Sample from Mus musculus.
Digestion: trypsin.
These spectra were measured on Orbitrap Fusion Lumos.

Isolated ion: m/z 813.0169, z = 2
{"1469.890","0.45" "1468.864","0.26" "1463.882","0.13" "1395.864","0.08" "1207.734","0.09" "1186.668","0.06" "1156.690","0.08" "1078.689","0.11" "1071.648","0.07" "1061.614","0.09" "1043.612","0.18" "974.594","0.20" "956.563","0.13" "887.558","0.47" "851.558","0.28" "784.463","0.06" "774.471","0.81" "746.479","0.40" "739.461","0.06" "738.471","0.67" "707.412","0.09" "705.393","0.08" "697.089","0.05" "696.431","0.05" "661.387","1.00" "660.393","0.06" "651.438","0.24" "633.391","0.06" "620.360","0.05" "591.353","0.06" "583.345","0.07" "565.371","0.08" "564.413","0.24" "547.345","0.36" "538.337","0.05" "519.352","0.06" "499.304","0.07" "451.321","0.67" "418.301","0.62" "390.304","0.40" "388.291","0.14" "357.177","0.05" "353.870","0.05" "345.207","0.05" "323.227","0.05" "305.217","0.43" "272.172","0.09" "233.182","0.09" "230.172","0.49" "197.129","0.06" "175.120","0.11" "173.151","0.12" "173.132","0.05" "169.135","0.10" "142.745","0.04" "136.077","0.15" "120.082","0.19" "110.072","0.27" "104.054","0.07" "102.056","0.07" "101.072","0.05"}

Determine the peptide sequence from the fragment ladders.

The precursor sits at m/z 813.0169 with charge 2+, so the neutral mass is 1624.019 Da.

With water plus a proton (19.018) as the starting point, the y ladder from the C-terminus reads:
y1 451.321: +432.303 = K(+304.21)
y2 564.413: +113.092 = L/I
y3 651.438: +87.025 = S
y4 738.471: +87.033 = S
y5 851.558: +113.087 = L/I
y7 1078.689: +227.131 = possibly A + R, or L/I + N, or Q + V
y8 1207.734: +129.045 = E
Last y -> MH+ (whole peptide): 417.29 = L/I with the terminal +304.21

For the b series, read from the N-terminus and start from a proton (1.007):
b1 418.301: +417.294 = L/I with the terminal +304.21
b2 547.345: +129.044 = E
b3 661.387: +114.042 = N
b4 774.471: +113.084 = L/I
b5 887.558: +113.087 = L/I
b6 974.594: +87.036 = S
b7 1061.614: +87.020 = S
Remaining mass between the last b ion and MH+ - H2O: 545.40 = possibly K(+304.21) + L/I

Peptide: (tmtpro)-LENIISSLK(tmtpro) | calculated mass: 1624.006 Da. The masses do not tell L from I, so that choice is not read from the ladders.

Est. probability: 0.99
Peak assignments:
* 451.321 = y1
* 564.413 = y2
* 651.438 = y3
* 738.471 = y4
* 851.558 = y5
* 1078.689 = y7
* 1207.734 = y8
* 418.301 = b1
* 547.345 = b2
* 661.387 = b3
* 774.471 = b4
* 887.558 = b5
* 974.594 = b6
* 1061.614 = b7
* 956.563 = b6-H2O
* 1043.612 = b7-H2O
* 1156.690 = b8-H2O
* 390.304 = a1
* 519.352 = a2
* 633.391 = a3
* 746.479 = a4
* 357.177 = int(ENI)
* 102.056 = imm. E
* 305.217 = whole tag